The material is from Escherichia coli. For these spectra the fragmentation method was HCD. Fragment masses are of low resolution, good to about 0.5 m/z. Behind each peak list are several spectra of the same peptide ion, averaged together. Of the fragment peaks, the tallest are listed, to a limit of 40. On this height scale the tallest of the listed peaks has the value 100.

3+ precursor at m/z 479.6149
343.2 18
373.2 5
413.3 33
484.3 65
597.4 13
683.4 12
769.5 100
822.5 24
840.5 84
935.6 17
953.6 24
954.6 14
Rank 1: ALDAIIASVTESL(+6)K
Certainty: 90%
Modified residues: a heavy SILAC label on L13 | Molecular formula: C57[13C]6H111N15O22 | Theoretical neutral mass: 1435.8229 Da | Bonds covered: 4 of 13 | Protein match: DNA-binding protein HU-beta (hupB, P0ACF4) | Species: Escherichia coli | Order not shown by the fragments: L2-I5, S8-K14
Fragment ions:
343.2 18 a_4
373.2 5 ?
413.3 33 ?
484.3 65 b_5
597.4 13 b_6
683.4 12 y_13^2+
769.5 100 y_7
822.5 24 y_8-H2O
840.5 84 y_8
935.6 17 y_9-H2O
953.6 24 y_9
954.6 14 y_9 isotope